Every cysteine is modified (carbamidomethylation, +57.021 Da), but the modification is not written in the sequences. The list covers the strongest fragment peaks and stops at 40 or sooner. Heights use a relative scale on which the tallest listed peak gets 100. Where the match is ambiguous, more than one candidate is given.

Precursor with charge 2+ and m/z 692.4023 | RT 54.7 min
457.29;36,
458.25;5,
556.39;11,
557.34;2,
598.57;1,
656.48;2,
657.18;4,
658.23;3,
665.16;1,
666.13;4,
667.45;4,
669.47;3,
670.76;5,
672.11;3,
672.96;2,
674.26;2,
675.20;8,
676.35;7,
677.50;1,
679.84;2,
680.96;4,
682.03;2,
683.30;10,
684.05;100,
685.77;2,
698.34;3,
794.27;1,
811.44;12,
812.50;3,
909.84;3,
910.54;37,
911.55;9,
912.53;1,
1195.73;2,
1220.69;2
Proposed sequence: KTQVSRARPGGAR
Reliability: 60%
Measured neutral mass: 1382.790 Da
Explained peaks:
457.29;36 y5 or b4,
458.25;5 ?,
556.39;11 ?,
557.34;2 ?,
598.57;1 ?,
656.48;2 ?,
657.18;4 ?,
658.23;3 ?,
665.16;1 ?,
666.13;4 ?,
667.45;4 y7-NH3,
669.47;3 ?,
670.76;5 ?,
672.11;3 ?,
672.96;2 ?,
674.26;2 ?,
675.20;8 ?,
676.35;7 ?,
677.50;1 ?,
679.84;2 ?,
680.96;4 ?,
682.03;2 ?,
683.30;10 ?,
684.05;100 ?,
685.77;2 ?,
698.34;3 ?,
794.27;1 ?,
811.44;12 ?,
812.50;3 ?,
909.84;3 ?,
910.54;37 b8-NH3 or y9-NH3,
911.55;9 ?,
912.53;1 ?,
1195.73;2 ?,
1220.69;2 ?

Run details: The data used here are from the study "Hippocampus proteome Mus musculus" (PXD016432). Sample source (organism): Mus musculus. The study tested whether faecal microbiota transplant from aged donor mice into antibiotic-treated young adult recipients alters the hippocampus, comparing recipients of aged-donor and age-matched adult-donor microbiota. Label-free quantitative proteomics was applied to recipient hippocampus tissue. Digest: trypsin. MS instrument: Orbitrap Fusion ETD | fragmentation: CID. Low-resolution MS/MS; allow 0.5 m/z on fragment masses.